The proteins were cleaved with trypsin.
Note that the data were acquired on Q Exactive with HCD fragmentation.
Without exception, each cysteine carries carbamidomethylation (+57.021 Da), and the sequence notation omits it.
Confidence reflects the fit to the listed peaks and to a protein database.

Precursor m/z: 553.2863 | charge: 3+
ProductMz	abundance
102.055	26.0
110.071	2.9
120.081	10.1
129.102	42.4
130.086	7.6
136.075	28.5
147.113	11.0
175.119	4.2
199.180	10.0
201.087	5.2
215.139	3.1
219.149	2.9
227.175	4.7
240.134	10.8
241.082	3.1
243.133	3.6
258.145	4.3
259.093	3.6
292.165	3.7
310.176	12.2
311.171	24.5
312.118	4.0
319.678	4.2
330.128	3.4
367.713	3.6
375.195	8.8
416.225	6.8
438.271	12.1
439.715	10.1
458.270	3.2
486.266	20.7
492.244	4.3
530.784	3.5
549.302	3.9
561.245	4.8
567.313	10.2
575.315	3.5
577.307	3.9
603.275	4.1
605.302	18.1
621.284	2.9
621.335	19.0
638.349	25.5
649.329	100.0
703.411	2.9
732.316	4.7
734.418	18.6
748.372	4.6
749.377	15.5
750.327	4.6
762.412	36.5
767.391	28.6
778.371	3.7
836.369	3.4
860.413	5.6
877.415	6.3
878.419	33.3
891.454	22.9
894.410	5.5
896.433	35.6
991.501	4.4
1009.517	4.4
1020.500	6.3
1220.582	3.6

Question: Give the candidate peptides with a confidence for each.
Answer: LRDTYIEEAEKYK, high

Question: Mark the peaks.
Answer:
102.06 E immonium
129.10 y(1)-H2O
130.09 y(1)-NH3
136.08 Y immonium
147.11 y(1)
201.09 EA internal
215.14 IE-CO internal
240.13 EK-H2O internal
241.08 EE-H2O internal
243.13 IE internal
258.15 EK internal
259.09 EE internal
292.17 y(2)-H2O
310.18 y(2)
312.12 EEA-H2O internal
319.68 y(5) 2+
330.13 EEA internal
375.20 y(6)-H2O 2+
438.27 y(3)
439.72 y(7)-H2O 2+
458.27 a(4)
486.27 b(4)
492.24 AEKY internal
549.30 y(4)-H2O
567.31 y(4)
621.34 a(5)
638.35 y(5)
649.33 b(5)
734.42 a(6)
749.38 y(6)-H2O
762.41 b(6)
767.39 y(6)
878.42 y(7)-H2O
891.45 b(7)
896.43 y(7)
991.50 y(8)-H2O
1009.52 y(8)
1020.50 b(8)
1220.58 b(10)